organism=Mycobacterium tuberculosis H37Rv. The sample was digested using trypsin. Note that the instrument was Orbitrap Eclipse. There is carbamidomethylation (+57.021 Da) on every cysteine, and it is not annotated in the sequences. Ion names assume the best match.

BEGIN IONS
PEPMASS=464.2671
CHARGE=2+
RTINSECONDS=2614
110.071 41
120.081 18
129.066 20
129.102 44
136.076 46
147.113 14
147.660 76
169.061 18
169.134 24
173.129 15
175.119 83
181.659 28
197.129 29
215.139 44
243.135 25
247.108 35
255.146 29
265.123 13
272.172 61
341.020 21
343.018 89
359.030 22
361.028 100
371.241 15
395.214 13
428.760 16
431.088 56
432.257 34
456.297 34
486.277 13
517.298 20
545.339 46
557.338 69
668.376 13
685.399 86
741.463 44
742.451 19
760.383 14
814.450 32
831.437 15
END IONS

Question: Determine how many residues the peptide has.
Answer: Residues: 8.

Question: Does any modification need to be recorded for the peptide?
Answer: No, there is none to report.

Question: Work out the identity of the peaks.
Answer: 175.119 -> y1+, 272.172 -> y2+, 456.297 -> y4+, 557.338 -> y5+, 685.399 -> y6+, 814.450 -> y7+, 243.135 -> b2+, 255.146 -> y2-NH3+, 668.376 -> y6-NH3+, 215.139 -> a2+

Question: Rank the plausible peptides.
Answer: LEQTALPR
How sure: 99%
Could also be: -

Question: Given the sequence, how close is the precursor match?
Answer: The theoretical m/z is 464.2665, which gives an error of +1.2 ppm.